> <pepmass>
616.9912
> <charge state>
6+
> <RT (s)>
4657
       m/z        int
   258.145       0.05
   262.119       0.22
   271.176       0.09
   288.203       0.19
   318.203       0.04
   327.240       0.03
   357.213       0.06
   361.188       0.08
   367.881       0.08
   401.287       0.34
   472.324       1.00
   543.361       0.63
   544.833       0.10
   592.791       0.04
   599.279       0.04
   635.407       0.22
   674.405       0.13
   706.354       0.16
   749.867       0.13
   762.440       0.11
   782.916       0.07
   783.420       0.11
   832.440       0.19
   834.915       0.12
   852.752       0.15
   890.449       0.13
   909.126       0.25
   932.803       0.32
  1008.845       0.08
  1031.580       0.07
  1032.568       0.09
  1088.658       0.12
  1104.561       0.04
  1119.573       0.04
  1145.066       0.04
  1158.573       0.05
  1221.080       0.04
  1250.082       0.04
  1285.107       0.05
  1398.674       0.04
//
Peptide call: VKETCQQLVEKPKDADSLFEHELGALNMAALLR - 90%
Modified residues: none; Molecular formula: C161H266N44O51S2; Calculated mass: 3695.9015 Da; Precursor error: +0.6 ppm; Intensity explained: 55%; Cleavages seen: 10 of 32; From protein: Zinc finger CCCH domain-containing protein 13 (Zc3h13, E9Q784); Order taken from the database: V1-E3, T4-E10, K11-E20, H21-G24, L26-N27, L32-R33
Peak identities: 258.15 = int. KE; 271.18 = y2-NH3+; 288.20 = y2+; 357.21 = b3+; 401.29 = y3+; 472.32 = y4+; 543.36 = y5+; 674.41 = y6+; 909.13 = b24+++; 932.80 = b25+++; 1145.07 = b20++; 1158.57 = b10+; 1398.67 = b25++

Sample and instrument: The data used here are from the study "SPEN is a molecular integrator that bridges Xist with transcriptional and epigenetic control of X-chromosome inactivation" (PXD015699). This one is from Mus musculus. Sample conditions: material: nuclear extract; extract: GFP-trap immunoprecipitate. Proteins were cut into peptides with trypsin. Which instrument and fragmentation? Q Exactive HF-X and HCD.